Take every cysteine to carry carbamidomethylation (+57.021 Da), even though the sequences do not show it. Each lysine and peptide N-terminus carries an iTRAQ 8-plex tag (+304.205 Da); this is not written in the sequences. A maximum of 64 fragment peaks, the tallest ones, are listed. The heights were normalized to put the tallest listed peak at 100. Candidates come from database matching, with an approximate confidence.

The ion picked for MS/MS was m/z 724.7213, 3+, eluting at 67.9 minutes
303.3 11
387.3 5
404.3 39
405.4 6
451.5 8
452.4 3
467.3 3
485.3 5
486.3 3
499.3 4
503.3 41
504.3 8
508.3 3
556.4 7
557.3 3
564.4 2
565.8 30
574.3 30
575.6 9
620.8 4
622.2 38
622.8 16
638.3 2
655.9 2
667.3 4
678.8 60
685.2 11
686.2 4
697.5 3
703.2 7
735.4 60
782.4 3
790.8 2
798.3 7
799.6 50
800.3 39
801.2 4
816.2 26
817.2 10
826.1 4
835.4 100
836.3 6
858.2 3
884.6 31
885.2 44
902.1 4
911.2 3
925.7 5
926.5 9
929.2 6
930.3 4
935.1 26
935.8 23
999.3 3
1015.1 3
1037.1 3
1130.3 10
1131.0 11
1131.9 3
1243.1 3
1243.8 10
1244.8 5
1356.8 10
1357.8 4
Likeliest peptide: GM[+15.9949]EYTLDLLLEAVTQR
Confidence: 0.99
Could also be: -
Formula: C88[13C]7H158N23[15N]O31S
Share of listed intensity explained: 65%
Bond coverage: 9 of 15
From protein: Hexosyltransferase (Chpf2, D4ADR5)
Neutral mass: 2171.142 Da
Stretches of unproven order: G1-E3, Y4-D7, Q15-R16
Matched peaks:
303.3 → y2
387.3 → y3-NH3
404.3 → y3
405.4 → y3 isotope
485.3 → y4-H2O
503.3 → y4
504.3 → y4 isotope
556.4 → y5-H2O
557.3 → y5-H2O isotope
565.8 → b7^2
574.3 → y5
622.2 → b8^2
638.3 → b3
678.8 → b9^2
735.4 → b10^2
800.3 → b11^2
835.4 → b12^2
885.2 → b13^2
926.5 → b14-H2O^2
935.8 → b14^2
1243.8 → b8
1244.8 → b8 isotope
1356.8 → b9
1357.8 → b9 isotope

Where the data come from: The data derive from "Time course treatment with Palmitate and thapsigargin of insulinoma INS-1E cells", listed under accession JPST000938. Sampled organism(s): Rattus rattus. Experimental condition: material: INS-1E insulinoma cells; strain: INS-1E. Digested with trypsin. The spectra come from LTQ Orbitrap Velos, and fragmentation was by CID. Low-resolution MS/MS; allow 0.5 m/z on fragment masses.